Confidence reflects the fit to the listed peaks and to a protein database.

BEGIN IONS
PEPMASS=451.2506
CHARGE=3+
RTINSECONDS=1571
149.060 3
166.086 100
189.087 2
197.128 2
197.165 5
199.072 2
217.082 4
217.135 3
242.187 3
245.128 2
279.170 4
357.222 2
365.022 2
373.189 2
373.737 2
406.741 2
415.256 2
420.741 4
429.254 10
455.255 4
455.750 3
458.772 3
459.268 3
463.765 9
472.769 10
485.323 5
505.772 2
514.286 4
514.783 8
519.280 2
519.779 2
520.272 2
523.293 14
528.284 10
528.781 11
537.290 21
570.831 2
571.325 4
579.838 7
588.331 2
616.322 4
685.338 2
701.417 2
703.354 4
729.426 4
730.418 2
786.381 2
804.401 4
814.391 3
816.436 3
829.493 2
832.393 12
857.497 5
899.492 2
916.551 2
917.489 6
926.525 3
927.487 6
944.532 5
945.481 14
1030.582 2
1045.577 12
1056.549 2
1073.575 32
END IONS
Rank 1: KLSRPFQSEIF, 0.99
Chemical formula: C63H98N16O17
Calculated mass: 1350.7296 Da
Error: +0.3 ppm
Matched intensity: 63%
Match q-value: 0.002
From protein: Mitogen-activated protein kinase 13 (MAPK13, O15264)
Specificity: one end was not made by the enzyme
Order taken from the database: K1-L2, S3-R4, P5-Q7
Annotation: 166.086 = y1, 189.087 = int. SE-CO, 199.072 = int. SE-H2O, 217.082 = int. SE, 217.135 = int. PF-CO, 242.187 = b2, 245.128 = int. PF, 279.170 = y2, 357.222 = int. LSR, 373.189 = int. PFQ, 420.741 = b7-NH3²⁺, 429.254 = b7²⁺, 463.765 = b8-H2O²⁺, 472.769 = b8²⁺, 485.323 = b4, 528.284 = b9-H2O²⁺, 528.781 = b9-NH3²⁺, 537.290 = b9²⁺, 857.497 = b7, 926.525 = b8-H2O, 944.532 = b8, 1045.577 = a9, 1056.549 = b9-NH3, 1073.575 = b9

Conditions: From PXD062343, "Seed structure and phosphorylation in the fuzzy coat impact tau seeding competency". Sample: Homo sapiens. The sample: treatment: GSK3 beta + SAPK4 (MAPK13) + CK1 delta kinases. enzyme=trypsin. MS instrument: Orbitrap Exploris 480 | fragmentation: HCD.